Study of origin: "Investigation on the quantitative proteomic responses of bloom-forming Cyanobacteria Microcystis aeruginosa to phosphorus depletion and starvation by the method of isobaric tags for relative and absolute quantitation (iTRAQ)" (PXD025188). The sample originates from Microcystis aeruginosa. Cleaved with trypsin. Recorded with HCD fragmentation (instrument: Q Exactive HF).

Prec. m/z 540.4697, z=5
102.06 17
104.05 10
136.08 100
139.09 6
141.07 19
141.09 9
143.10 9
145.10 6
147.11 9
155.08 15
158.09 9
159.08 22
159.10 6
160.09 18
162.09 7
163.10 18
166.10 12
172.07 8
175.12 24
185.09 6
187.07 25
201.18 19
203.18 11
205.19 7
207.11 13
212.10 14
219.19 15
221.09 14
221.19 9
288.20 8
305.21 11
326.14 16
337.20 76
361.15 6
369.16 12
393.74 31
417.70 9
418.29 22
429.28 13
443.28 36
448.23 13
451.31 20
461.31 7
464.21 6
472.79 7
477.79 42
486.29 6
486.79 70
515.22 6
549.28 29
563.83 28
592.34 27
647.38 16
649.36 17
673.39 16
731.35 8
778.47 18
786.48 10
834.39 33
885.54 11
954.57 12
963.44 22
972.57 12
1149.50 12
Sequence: [iTRAQ8plex]-RPDIVSPGGNAYGEEMTATC[Carbamidomethyl]LR (high)
Formula: C106[13C]7H184N33[15N]O38S2
Calculated mass: 2697.3157 Da
Error: -1.3 ppm
Backbone bonds with an ion: 12 of 21
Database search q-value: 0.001
Protein match: Allophycocyanin alpha chain (apcA, B0JRU9)
Protein's organism: Microcystis aeruginosa
Observed mass: 2697.312 Da
Residues the ladder does not order: P2-D3, P7-G8, A11-A18
Matched peaks: 102.06 (Imm-E) | 104.05 (Imm-M) | 136.08 (Imm-Y) | 155.08 (int PG) | 158.09 (y1-NH3) | 159.08 (int GE-CO) | 172.07 (int GN) | 175.12 (y1) | 185.09 (int SP) | 187.07 (int GE) | 212.10 (int PGG) | 221.09 (int YG) | 288.20 (y2) | 305.21 (intact tag) | 326.14 (int PGGN) | 337.20 (b3²⁺) | 393.74 (b4²⁺) | 417.70 (y7-H2O²⁺) | 443.28 (b5²⁺) | 448.23 (y3) | 461.31 (b1) | 477.79 (b6-H2O²⁺) | 486.79 (b6²⁺) | 549.28 (y4) | 563.83 (b8²⁺) | 592.34 (b9²⁺) | 649.36 (b10²⁺) | 673.39 (b3) | 786.48 (b4) | 834.39 (y7-H2O) | 885.54 (b5) | 954.57 (b6-H2O) | 963.44 (y8-H2O) | 972.57 (b6) | 1149.50 (y10-H2O)